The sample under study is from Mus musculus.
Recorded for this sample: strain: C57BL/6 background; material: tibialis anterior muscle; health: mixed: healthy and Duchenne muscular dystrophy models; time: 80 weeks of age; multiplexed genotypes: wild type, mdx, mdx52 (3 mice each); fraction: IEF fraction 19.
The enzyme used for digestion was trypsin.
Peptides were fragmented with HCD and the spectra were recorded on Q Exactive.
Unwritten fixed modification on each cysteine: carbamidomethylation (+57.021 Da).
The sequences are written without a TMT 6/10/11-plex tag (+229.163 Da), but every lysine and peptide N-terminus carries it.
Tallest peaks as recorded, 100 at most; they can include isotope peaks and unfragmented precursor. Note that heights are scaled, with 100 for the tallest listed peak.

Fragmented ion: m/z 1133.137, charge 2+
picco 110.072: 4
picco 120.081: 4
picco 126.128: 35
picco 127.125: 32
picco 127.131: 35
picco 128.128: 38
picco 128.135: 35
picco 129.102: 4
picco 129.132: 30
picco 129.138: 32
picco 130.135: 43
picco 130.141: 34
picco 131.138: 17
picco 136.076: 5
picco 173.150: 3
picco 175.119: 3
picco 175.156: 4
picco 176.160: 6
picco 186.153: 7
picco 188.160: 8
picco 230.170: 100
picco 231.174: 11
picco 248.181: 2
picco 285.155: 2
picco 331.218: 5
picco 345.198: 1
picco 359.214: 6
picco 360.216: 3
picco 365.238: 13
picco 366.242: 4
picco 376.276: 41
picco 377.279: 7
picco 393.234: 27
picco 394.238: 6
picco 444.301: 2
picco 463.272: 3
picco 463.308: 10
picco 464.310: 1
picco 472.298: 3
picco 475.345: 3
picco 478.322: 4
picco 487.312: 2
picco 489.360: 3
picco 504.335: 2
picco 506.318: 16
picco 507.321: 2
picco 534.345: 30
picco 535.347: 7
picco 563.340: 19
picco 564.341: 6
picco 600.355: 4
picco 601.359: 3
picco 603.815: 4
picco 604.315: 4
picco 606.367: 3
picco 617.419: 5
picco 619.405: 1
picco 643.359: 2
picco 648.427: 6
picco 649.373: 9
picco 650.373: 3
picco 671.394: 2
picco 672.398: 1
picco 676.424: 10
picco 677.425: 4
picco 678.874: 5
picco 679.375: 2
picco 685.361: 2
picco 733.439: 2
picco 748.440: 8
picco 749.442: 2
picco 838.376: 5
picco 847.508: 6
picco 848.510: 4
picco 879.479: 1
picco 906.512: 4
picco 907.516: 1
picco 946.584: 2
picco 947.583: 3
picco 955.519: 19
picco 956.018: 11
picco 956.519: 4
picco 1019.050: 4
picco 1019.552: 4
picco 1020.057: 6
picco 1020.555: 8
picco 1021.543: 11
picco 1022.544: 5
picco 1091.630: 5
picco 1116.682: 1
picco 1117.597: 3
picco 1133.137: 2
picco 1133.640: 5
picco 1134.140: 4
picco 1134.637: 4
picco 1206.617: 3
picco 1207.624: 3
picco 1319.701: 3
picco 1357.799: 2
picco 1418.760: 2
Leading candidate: YLGLTEDQGLVVVDASK
Match probability: 99%
Mods: only the fixed ones | Chemical formula: C96[13C]8H171N21[15N]2O32 | Intensity explained: 78% | Backbone bonds with an ion: 15 of 16 | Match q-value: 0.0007 | From protein: Ryanodine receptor 1 (Ryr1, E9PZQ0) | Position in protein: 291-307 | Order not shown by the fragments: T5-E6
Annotated peaks:
| m/z | ion |
|---|---|
| 126.128 | reporter |
| 127.125 | reporter |
| 127.131 | reporter |
| 128.128 | reporter |
| 128.135 | reporter |
| 129.132 | reporter |
| 129.138 | reporter |
| 130.135 | reporter |
| 130.141 | reporter |
| 131.138 | reporter |
| 136.076 | immonium Y |
| 230.170 | intact tag |
| 231.174 | intact tag isotope |
| 365.238 | a1 |
| 366.242 | a1 isotope |
| 376.276 | y1 |
| 377.279 | y1 isotope |
| 393.234 | b1 |
| 394.238 | b1 isotope |
| 463.308 | y2 |
| 464.310 | y2 isotope |
| 478.322 | a2 |
| 506.318 | b2 |
| 507.321 | b2 isotope |
| 534.345 | y3 |
| 535.347 | y3 isotope |
| 563.340 | b3 |
| 564.341 | b3 isotope |
| 648.427 | a4 |
| 649.373 | y4 |
| 650.373 | y4 isotope |
| 676.424 | b4 |
| 677.425 | b4 isotope |
| 748.440 | y5 |
| 749.442 | y5 isotope |
| 847.508 | y6 |
| 848.510 | y6 isotope |
| 906.512 | b6 |
| 907.516 | b6 isotope |
| 946.584 | y7 |
| 947.583 | y7 isotope |
| 1021.543 | b7 |
| 1022.544 | b7 isotope |
| 1116.682 | y9 |
| 1133.137 | parent++ |
| 1206.617 | b9 |
| 1207.624 | b9 isotope |
| 1319.701 | b10 |
| 1418.760 | b11 |